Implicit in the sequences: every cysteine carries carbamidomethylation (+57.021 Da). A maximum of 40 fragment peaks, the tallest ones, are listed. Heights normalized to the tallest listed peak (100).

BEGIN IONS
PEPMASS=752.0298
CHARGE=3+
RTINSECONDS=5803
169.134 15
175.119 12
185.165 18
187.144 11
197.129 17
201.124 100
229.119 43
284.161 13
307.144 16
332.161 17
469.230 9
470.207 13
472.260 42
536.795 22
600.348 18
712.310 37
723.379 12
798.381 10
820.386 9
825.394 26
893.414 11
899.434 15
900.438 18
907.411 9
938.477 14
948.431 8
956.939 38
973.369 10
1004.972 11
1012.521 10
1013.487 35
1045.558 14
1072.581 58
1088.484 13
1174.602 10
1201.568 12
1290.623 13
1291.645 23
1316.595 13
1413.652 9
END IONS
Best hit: DILGAFSHSEMQLINQYCK (0.90)
Mods: only the fixed ones; Monoisotopic mass: 2253.0558 Da; Precursor mass error: +5.2 ppm; Share of listed intensity explained: 45%; Bond coverage: 8 of 18; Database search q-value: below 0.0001; Stretches of unproven order: D1-I2, G4-H8, S9-Q12, N15-Q16, C18-K19
Fragment assignments: 201.124: a2, 229.119: b2, 956.939: y16²⁺, 712.310: y5, 1013.487: y17²⁺, 825.394: y6, 307.144: y2, 938.477: y7, 1316.595: b12, 470.207: y3, 1004.972: y17-NH3²⁺, 1413.652: y11, 948.431: y16-NH3²⁺
Likely co-fragmented peptide: TSLVSGQPLEEVITYYPPMK, charge 3, m/z 751.39; its peaks: 472.260: y4, 798.381: y6, 899.434: y7, 1012.521: y8

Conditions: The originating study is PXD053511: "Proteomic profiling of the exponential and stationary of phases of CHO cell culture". Origin (species): Cricetulus griseus. Sample conditions: strain: CHO-K1GS (non-antibody producing); material: cell pellet; medium: CD FortiCHO with 4 mM L-glutamine; treatment: cycloheximide before harvest; dose: 100 µg/ml for 5 min; time: 96 h (exponential phase). Proteolysis was carried out with trypsin. The mass spectrometer used was Orbitrap Eclipse, with HCD as the fragmentation method.